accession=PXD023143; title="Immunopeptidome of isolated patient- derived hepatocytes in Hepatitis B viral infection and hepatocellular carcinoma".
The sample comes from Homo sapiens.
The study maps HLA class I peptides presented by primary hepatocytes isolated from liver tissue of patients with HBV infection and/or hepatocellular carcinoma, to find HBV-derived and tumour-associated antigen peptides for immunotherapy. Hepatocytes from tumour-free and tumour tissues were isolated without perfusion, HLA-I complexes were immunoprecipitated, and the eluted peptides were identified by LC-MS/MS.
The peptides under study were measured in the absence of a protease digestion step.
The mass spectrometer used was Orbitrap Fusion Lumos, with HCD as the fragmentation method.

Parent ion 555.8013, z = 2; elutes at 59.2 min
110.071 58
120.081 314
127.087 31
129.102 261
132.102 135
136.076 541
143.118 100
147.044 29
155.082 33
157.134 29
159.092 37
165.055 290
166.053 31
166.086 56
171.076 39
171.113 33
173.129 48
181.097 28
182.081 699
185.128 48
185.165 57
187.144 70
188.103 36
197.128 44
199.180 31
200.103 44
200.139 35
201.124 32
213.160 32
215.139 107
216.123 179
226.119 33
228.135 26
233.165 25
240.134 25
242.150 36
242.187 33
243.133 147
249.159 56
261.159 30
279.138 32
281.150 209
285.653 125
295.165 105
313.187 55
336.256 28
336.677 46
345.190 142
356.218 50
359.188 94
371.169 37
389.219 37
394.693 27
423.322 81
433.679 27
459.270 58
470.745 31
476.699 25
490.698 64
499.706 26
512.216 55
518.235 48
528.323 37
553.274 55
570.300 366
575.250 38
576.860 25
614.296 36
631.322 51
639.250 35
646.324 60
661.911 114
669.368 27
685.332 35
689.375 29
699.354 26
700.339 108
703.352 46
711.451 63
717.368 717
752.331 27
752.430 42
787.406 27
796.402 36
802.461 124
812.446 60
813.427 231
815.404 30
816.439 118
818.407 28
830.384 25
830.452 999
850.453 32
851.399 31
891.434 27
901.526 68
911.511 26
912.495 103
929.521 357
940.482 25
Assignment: KANQQFLVY
Probability correct: 0.99
Lower-ranked matches: none in contention
Calculated mass: 1109.5869 Da | Precursor error: +1.0 ppm | Bonds covered: 5 of 8 | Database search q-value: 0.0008 | Organism: Homo sapiens | Measured neutral mass: 1109.588 Da | Order not fixed by the main ion series: K1-A2, N3-Q5
Peak identities:
b(7) 830.452
b(6) 717.368
y(1) 182.081
imm Y 136.076
b(5) 570.300
b(8) 929.521
imm F 120.081
b(7)-NH3 813.427
y(2) 281.150
b(5)²⁺ 285.653
a(7) 802.461
b(6)-NH3 700.339
b(8)-NH3 912.495
b(6)²⁺ 359.188
a(8) 901.526
b(7)-H2O 812.446
int(LV-CO) 185.165
b(5)-NH3 553.274
int(NQQF) 518.235
int(NQQ) 371.169
int(QFL) 389.219
b(2) 200.139
int(LV) 213.160
int(FL) 261.159
a(6) 689.375
b(8)-H2O 911.511
b(6)-H2O 699.354
int(FL-CO) 233.165